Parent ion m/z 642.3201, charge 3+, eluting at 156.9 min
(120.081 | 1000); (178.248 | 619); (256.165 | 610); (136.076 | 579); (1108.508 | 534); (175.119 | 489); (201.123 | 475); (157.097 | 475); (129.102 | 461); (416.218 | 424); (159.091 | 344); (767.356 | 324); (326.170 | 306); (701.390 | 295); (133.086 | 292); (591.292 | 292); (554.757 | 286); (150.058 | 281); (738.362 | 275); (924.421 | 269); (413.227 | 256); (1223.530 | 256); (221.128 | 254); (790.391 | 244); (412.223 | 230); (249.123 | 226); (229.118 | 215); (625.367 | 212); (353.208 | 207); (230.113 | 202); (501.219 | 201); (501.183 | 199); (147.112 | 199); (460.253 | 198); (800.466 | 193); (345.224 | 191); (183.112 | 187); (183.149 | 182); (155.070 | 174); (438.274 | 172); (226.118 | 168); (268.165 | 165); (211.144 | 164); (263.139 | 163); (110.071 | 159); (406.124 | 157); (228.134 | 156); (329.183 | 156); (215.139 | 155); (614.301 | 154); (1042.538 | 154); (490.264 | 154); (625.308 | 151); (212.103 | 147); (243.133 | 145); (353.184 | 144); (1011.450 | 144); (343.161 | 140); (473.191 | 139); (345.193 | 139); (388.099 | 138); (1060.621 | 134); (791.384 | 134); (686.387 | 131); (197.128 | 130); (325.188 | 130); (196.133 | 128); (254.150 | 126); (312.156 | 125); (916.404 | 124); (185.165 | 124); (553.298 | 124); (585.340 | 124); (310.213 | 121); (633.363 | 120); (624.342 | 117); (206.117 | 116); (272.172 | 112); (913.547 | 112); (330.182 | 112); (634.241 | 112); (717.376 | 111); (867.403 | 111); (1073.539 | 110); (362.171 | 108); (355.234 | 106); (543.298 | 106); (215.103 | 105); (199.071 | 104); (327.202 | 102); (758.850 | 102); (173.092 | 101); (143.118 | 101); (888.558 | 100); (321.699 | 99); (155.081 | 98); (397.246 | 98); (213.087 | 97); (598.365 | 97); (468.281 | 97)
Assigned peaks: y1 175.119 | y3 345.224 | y4 460.253 | y5 591.292 | y6 738.362 | y7 867.403 | y8 924.421 | y9 1011.450 | y10 1108.508 | y10++ 554.757 | y11 1223.530 | b1 157.097 | b2 256.165 | b3 355.234 | b4-H2O 438.274 | b5-H2O 585.340 | a1 129.102 | int. VDP 312.156 | int. FVD 362.171 | imm(F) 120.081
Assignment: [Carbamyl]-LVVTFVDPSGEFMDAVR
Assignment confidence: 0.90
Modified residues: carbamylation on the N-terminus | Elemental formula: C86H133N21O27S | Theoretical neutral mass: 1923.9400 Da | Matched intensity: 30% | Bonds covered: 13 of 16 | From protein: Cartilage intermediate layer protein 2 (CILP2, Q8IUL8) | Residues: 520-536 | Organism: Homo sapiens | Precursor neutral mass: 1923.938 Da | Stretches of unproven order: T4-V6, A15-V16

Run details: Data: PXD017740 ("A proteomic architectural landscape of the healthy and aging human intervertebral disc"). The sample was prepared from Homo sapiens. Spatial proteomics of human lumbar intervertebral discs from a young and an aged cadaver, sampling 11 locations (outer and inner annulus fibrosus, nucleus pulposus and transition zone) across three disc levels to build a reference proteome and describe age-related changes. Experimental condition: material: intervertebral disc; extract: 4M guanidine hydrochloride extract, tryptic peptides; fraction: high pH reversed-phase fraction 2. The proteins were cleaved with trypsin. Data were collected with HCD fragmentation on Orbitrap Fusion Lumos.